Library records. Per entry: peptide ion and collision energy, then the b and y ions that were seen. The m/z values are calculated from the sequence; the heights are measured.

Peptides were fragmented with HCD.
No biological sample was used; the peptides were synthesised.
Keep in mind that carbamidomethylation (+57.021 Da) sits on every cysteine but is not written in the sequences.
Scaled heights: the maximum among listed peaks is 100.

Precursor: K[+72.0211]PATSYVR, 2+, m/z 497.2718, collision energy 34
175.119 [11] (y1+)
274.187 [2] (y2+)
298.176 [8] (b2+)
369.213 [11] (b3+)
397.214 [23] (y7++)
437.251 [3] (y3+)
470.261 [1] (b4+)
524.283 [11] (y4+)
557.293 [1] (b5+)
625.330 [32] (y5+)
696.367 [51] (y6+)
720.356 [1] (b6+)
793.420 [100] (y7+)
819.425 [1] (b7+)

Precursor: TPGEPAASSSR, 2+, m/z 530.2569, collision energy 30
199.108 [12] (b2+)
256.129 [11] (b3+)
338.175 [19] (y7++)
385.172 [38] (b4+)
436.215 [4] (y4+)
479.733 [45] (y10++)
507.252 [5] (y5+)
578.289 [4] (y6+)
675.342 [100] (y7+)
711.331 [1] (b8+)
804.385 [5] (y8+)
861.406 [24] (y9+)
958.459 [2] (y10+)

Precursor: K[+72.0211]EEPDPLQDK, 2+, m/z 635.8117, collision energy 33
147.113 [15] (y1+)
262.140 [13] (y2+)
330.166 [47] (b2+)
390.198 [16] (y3+)
459.209 [45] (b3+)
503.282 [4] (y4+)
600.335 [100] (y5+)
671.288 [6] (b5+)
715.362 [6] (y6+)
812.415 [55] (y7+)
881.425 [2] (b7+)
941.457 [21] (y8+)
1009.484 [1] (b8+)
1070.500 [12] (y9+)

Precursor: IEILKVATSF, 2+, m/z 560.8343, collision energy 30
166.086 [43] (y1+)
243.134 [100] (b2+)
253.118 [27] (y2+)
299.202 [2] (b5++)
354.166 [4] (y3+)
356.218 [18] (b3+)
425.203 [1] (y4+)
439.771 [2] (y8++)
469.302 [5] (b4+)
524.271 [4] (y5+)
597.397 [1] (b5+)
652.366 [23] (y6+)
696.465 [5] (b6+)
765.451 [28] (y7+)
767.503 [6] (b7+)
868.550 [5] (b8+)
878.535 [47] (y8+)
955.582 [4] (b9+)
1007.577 [12] (y9+)

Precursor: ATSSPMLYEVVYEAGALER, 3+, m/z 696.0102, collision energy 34
173.092 [6] (b2+)
175.119 [63] (y1+)
304.162 [10] (y2+)
417.246 [13] (y3+)
454.727 [8] (y8++)
488.283 [37] (y4+)
618.317 [10] (y11++)
745.384 [100] (y7+)
908.447 [89] (y8+)
1178.576 [24] (b11+)

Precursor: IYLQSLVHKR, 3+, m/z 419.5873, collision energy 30
175.119 [16] (y1+)
277.155 [30] (b2+)
303.214 [13] (y2+)
370.232 [14] (y6++)
434.262 [28] (y7++)
440.273 [28] (y3+)
490.804 [80] (y8++)
539.341 [30] (y4+)
572.335 [52] (y9++)
652.425 [21] (y5+)
739.457 [100] (y6+)
867.516 [35] (y7+)
980.600 [4] (y8+)

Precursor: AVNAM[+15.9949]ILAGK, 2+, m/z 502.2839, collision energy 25
147.113 [2] (y1+)
171.113 [43] (b2+)
204.134 [13] (y2+)
275.171 [18] (y3+)
285.156 [12] (b3+)
356.193 [4] (b4+)
360.210 [2] (y7++)
388.255 [9] (y4+)
417.231 [29] (y8++)
466.765 [8] (y9++)
501.340 [9] (y5+)
503.228 [2] (b5+)
616.312 [3] (b6+)
648.375 [18] (y6+)
719.412 [24] (y7+)
729.396 [10] (b7+)
800.433 [2] (b8+)
833.455 [100] (y8+)

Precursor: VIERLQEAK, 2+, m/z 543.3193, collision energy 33
147.113 [53] (y1+)
213.160 [11] (b2+)
218.150 [55] (y2+)
347.193 [5] (y3+)
434.748 [8] (b7++)
493.785 [18] (y8++)
498.303 [11] (b4+)
588.335 [3] (y5+)
611.388 [5] (b5+)
739.446 [26] (b6+)
744.436 [8] (y6+)
868.489 [100] (b7+)
873.479 [45] (y7+)
939.526 [45] (b8+)
986.563 [18] (y8+)

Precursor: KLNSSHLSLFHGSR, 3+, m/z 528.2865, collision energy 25
175.119 [11] (y1+)
228.619 [16] (y4++)
242.186 [7] (b2+)
302.154 [10] (y5++)
319.172 [21] (y3+)
334.180 [36] (b6++)
356.229 [3] (b3+)
358.696 [6] (y6++)
390.722 [31] (b7++)
402.212 [13] (y7++)
434.238 [40] (b8++)
456.231 [49] (y4+)
458.754 [21] (y8++)
490.780 [17] (b9++)
527.283 [9] (y9++)
530.293 [4] (b5+)
564.314 [15] (b10++)
570.799 [8] (y10++)
603.300 [41] (y5+)
614.315 [18] (y11++)
632.844 [17] (b11++)
667.352 [42] (b6+)
671.337 [88] (y12++)
716.384 [23] (y6+)
727.879 [100] (y13++)
780.436 [5] (b7+)
803.416 [65] (y7+)
867.468 [3] (b8+)
916.500 [10] (y8+)
980.552 [4] (b9+)
1127.621 [7] (b10+)

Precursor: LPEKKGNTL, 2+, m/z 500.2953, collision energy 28
132.102 [7] (y1+)
211.144 [29] (b2+)
233.150 [100] (y2+)
340.187 [7] (b3+)
443.753 [79] (y8++)
596.377 [7] (b5+)
660.404 [7] (y6+)
789.446 [7] (y7+)
886.499 [14] (y8+)

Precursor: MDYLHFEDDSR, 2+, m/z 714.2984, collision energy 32
175.119 [9] (y1+)
247.075 [37] (b2+)
262.151 [100] (y2+)
377.178 [19] (y3+)
410.138 [47] (b3+)
453.191 [65] (y7++)
492.205 [12] (y4+)
509.733 [11] (y8++)
523.222 [4] (b4+)
591.265 [18] (y9++)
621.247 [28] (y5+)
648.778 [8] (y10++)
660.281 [15] (b5+)
768.316 [92] (y6+)
807.349 [8] (b6+)
905.375 [88] (y7+)
936.392 [2] (b7+)
1018.459 [15] (y8+)
1051.419 [4] (b8+)
1166.446 [9] (b9+)
1181.522 [7] (y9+)
1253.478 [1] (b10+)
1296.549 [4] (y10+)

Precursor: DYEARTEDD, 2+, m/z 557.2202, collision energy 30
134.045 [12] (y1+)
249.072 [18] (y2+)
279.098 [28] (b2+)
408.140 [6] (b3+)
479.162 [2] (y4+)
635.263 [19] (y5+)
706.300 [64] (y6+)
835.343 [100] (y7+)
865.369 [13] (b7+)
980.396 [6] (b8+)